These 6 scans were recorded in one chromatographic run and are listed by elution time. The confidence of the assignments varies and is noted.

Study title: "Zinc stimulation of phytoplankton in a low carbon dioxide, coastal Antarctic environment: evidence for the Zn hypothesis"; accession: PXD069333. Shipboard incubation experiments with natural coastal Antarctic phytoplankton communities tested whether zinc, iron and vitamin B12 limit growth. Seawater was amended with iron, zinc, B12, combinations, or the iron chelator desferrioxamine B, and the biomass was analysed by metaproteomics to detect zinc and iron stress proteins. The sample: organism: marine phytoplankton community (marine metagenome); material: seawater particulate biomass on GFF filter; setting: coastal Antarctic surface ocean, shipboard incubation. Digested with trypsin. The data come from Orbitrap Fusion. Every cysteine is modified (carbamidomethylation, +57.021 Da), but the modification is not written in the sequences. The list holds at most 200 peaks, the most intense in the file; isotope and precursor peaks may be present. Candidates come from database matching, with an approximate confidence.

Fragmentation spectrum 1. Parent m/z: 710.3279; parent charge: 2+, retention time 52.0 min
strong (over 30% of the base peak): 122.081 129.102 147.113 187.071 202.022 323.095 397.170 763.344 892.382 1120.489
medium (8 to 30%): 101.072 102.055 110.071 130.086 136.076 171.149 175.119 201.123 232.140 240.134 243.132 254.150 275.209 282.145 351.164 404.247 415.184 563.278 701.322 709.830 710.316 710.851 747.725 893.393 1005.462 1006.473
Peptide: not identified

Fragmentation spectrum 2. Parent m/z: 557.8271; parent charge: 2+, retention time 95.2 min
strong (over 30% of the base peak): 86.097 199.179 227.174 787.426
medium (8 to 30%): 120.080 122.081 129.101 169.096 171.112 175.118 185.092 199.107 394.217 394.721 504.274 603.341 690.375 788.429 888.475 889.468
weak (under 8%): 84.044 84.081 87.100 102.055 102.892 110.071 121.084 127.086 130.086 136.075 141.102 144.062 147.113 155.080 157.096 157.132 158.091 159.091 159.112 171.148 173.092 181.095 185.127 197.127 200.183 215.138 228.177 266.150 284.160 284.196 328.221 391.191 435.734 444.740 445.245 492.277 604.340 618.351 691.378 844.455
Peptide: LITPSVISER
Chance of being right: 75%
Fragment annotation:
* 175.118 = y1
* 391.191 = y3
* 504.274 = y4
* 603.341 = y5
* 690.375 = y6
* 787.426 = y7
* 394.217 = y7^2
* 888.475 = y8
* 444.740 = y8^2
* 227.174 = b2
* 328.221 = b3
* 158.091 = y1-NH3
* 435.734 = y8-H2O^2
* 492.277 = y9-H2O^2
* 199.179 = a2
* 157.096 = internal PS-CO
* 171.112 = internal TP-CO
* 181.095 = internal TP-H2O
* 185.092 = internal PS
* 197.127 = internal IT-H2O
* 199.107 = internal TP
* 215.138 = internal IT
* 266.150 = internal PSV-H2O
* 284.160 = internal PSV
* 84.044 = immonium E-H2O
* 86.097 = immonium L/I
* 102.055 = immonium E
* 87.100 = immonium L/I isotope
* 200.183 = a2 isotope
* 228.177 = b2 isotope
* 394.721 = y7^2 isotope
* 445.245 = y8^2 isotope
* 604.340 = y5 isotope
* 691.378 = y6 isotope
* 788.429 = y7 isotope

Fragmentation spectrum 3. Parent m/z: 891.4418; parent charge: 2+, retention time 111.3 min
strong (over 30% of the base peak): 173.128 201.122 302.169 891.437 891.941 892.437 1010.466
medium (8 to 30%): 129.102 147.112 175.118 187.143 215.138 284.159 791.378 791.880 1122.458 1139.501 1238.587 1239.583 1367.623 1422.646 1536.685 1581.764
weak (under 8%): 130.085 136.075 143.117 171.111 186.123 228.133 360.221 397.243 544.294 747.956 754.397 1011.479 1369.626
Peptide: TVTLEVEPSDSIENVK with a sodium ion in place of a proton (+21.982 Da); the site is not settled
Chance of being right: 90%
Fragment annotation:
* 147.112 = y1
* 360.221 = y3
* 1010.466 = y9
* 1139.501 = y10
* 1238.587 = y11
* 1367.623 = y12
* 1581.764 = y14
* 791.378 = y14^2
* 201.122 = b2
* 302.169 = b3
* 544.294 = b5
* 1422.646 = b13
* 1536.685 = b14
* 129.102 = y1-H2O
* 130.085 = y1-NH3
* 284.159 = b3-H2O
* 397.243 = b4-H2O
* 754.397 = b7-H2O
* 173.128 = a2
* 891.437 = precursor^2
* 187.143 = internal TL-CO
* 215.138 = internal TL
* 891.941 = precursor^2 isotope
* 892.437 = precursor^2 2nd isotope
* 1239.583 = y11 isotope

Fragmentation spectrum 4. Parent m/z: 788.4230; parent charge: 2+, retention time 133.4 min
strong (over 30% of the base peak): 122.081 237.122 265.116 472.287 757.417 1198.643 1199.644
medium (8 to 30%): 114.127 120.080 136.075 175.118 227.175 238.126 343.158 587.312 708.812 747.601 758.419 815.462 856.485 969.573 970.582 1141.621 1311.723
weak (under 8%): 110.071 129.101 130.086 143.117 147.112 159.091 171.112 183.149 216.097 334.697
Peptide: not identified

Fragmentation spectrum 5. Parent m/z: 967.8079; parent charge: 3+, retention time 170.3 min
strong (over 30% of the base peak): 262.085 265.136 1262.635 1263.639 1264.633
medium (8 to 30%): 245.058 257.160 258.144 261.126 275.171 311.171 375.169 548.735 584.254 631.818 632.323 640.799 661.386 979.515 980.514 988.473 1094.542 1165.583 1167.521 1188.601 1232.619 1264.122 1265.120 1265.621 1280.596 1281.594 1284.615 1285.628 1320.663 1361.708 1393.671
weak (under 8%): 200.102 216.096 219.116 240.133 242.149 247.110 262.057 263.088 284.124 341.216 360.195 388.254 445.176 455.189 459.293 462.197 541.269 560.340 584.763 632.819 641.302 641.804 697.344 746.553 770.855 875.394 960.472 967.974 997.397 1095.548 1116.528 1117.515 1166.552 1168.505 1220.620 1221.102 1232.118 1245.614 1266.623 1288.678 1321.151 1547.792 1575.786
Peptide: NMISGSAQADVALLM[+15.9949]VPADGNFTTAIQK, carrying a sodium ion in place of a proton (+21.982 Da) at an undetermined site
Chance of being right: 80%
Competing matches: NM[+15.9949]ISGSAQADVALLMVPADGNFTTAIQK and a sodium ion in place of a proton (+21.982 Da), position not fixed by the fragments (prob. 10%)
Positional isomers that this scan does not fully resolve.
Fragment annotation, taking the likeliest candidate:
* 275.171 = y2
* 388.254 = y3
* 459.293 = y4
* 560.340 = y5
* 661.386 = y6
* 979.515 = y9
* 1094.542 = y10
* 1165.583 = y11
* 1262.635 = y12
* 631.818 = y12^2
* 1361.708 = y13
* 997.397 = b10
* 1167.521 = b12
* 1280.596 = b13
* 1393.671 = b14
* 257.160 = y2-H2O
* 258.144 = y2-NH3
* 1245.614 = y12-NH3
* 1575.786 = b16-CH4SO
* 216.096 = internal GSA
* 284.124 = internal PAD
* 360.195 = internal LM[+15.9949]V
* 455.189 = internal PADGN
* 632.323 = y12^2 isotope
* 980.514 = y9 isotope
* 1095.548 = y10 isotope
* 1263.639 = y12 isotope
* 1264.633 = y12 2nd isotope
* 1281.594 = b13 isotope

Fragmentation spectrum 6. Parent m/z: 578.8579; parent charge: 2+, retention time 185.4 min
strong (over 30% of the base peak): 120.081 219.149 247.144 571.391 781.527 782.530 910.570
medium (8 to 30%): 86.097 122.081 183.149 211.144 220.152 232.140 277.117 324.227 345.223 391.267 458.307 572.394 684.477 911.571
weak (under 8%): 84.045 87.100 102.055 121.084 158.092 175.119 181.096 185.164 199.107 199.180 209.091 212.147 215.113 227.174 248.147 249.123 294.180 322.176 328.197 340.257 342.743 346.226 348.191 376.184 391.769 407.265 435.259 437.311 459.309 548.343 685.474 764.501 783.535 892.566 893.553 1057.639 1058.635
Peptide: unassigned